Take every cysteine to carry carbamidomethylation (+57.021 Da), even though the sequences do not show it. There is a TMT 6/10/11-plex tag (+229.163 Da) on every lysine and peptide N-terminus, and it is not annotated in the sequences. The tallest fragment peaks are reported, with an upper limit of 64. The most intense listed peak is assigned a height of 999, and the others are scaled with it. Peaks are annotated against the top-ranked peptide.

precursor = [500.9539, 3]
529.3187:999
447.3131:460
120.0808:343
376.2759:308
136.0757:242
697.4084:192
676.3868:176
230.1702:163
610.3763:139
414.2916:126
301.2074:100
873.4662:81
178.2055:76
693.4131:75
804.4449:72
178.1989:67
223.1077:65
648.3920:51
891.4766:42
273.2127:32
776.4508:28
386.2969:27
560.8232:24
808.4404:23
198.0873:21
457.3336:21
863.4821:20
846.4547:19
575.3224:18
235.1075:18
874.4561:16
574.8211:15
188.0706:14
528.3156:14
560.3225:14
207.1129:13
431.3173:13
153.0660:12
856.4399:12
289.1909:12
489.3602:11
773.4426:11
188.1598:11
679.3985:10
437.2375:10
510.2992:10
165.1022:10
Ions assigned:
120.0808	imm(F)
136.0757	imm(Y)
207.1129	int. YA-28
230.1702	whole tag
235.1075	int. YA
273.2127	a1
301.2074	b1
376.2759	y1
386.2969	a2
414.2916	b2
447.3131	y2
529.3187	b3
610.3763	y3
648.3920	a4
676.3868	b4
679.3985	y4-18
697.4084	y4
776.4508	a5
804.4449	b5
808.4404	y5-17
863.4821	a6
873.4662	b6-18
874.4561	b6-17
891.4766	b6
Likeliest peptide: ALDFQSYAK
ID confidence: 0.99
Next best: none close
Mods: only the fixed ones
Molecular formula: C64[13C]8H111N13[15N]2O19
Bond coverage: 8 of 8
Protein: 7-alpha-hydroxycholest-4-en-3-one 12-alpha-hydroxylase (Cyp8b1, O88962)
Protein positions: 95-103
Observed mass: 1499.840 Da
Order not shown by the fragments: none

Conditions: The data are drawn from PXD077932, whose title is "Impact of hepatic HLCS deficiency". In terms of species, the sample is from Mus musculus. Sample details: run type: fraction series; material: liver; genotype: Hlcs floxed; time: 24 h fasted; tmt mix: eGFP-injected control and iCre-injected Hlcs liver knockout; fraction: 9. The peptides come from proteins digested with trypsin. Fragmentation: HCD; instrument: Orbitrap Fusion Lumos.